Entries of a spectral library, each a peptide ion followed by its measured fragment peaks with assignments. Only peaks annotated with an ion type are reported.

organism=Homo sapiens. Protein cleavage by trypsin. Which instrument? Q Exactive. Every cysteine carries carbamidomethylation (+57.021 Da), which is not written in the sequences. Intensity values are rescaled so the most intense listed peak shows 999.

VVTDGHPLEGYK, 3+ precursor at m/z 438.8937
  129.103=13 y1-H2O
  136.076=11 imm. Y
  147.113=16 y1
  167.093=13 internal GH-CO
  171.149=77 a2
  195.088=23 internal GH
  199.144=15 b2
  310.114=16 internal DGH
  340.187=14 internal PLE
  367.198=56 y3
  397.209=24 b4-H2O
  411.163=76 internal TDGH
  422.223=27 y7++
  450.734=30 y8++
  478.231=15 y4-H2O
  496.241=67 y4
  508.248=36 y9++
  558.770=71 y10++
  559.273=75 y10++ isotope
  609.326=55 y5
  688.368=42 y6-H2O
  706.378=999 y6
  900.458=94 y8
  1015.485=99 y9
Estimated probability: 0.99

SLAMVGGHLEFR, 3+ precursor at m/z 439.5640
  120.081=19 imm. F
  173.129=165 a2
  175.090=32 internal AM-CO
  201.124=41 b2
  203.085=38 internal AM
  252.109=14 internal GGH
  272.160=12 b3
  322.188=77 y2
  351.190=52 y5++
  365.196=12 internal GGHL
  379.701=25 y6++
  408.212=137 y7++
  451.230=55 y3
  457.746=140 y8++
  523.266=43 y9++
  564.315=139 y4
  815.417=999 y7
  914.485=683 y8
Estimated probability: 0.99

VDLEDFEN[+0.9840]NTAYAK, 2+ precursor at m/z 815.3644
  147.113=10 y1
  187.107=13 a2
  201.123=26 y2-NH3
  215.102=38 b2
  215.139=18 internal LE-CO
  218.150=25 y2
  229.118=14 internal DL
  243.133=22 internal LE
  328.187=30 b3
  358.161=50 internal DLE
  381.213=80 y3
  392.146=17 internal EDF
  452.251=57 y4
  473.191=24 internal DLED
  553.300=39 y5
  572.261=20 b5
  667.340=131 y6
  782.368=278 y7
  893.396=50 y8-H2O
  911.414=343 y8
  1058.480=511 y9
  1155.494=81 y10-H2O
  1173.507=999 y10
  1284.534=177 y11-H2O
  1302.550=545 y11
  1415.638=94 y12
Estimated probability: 0.95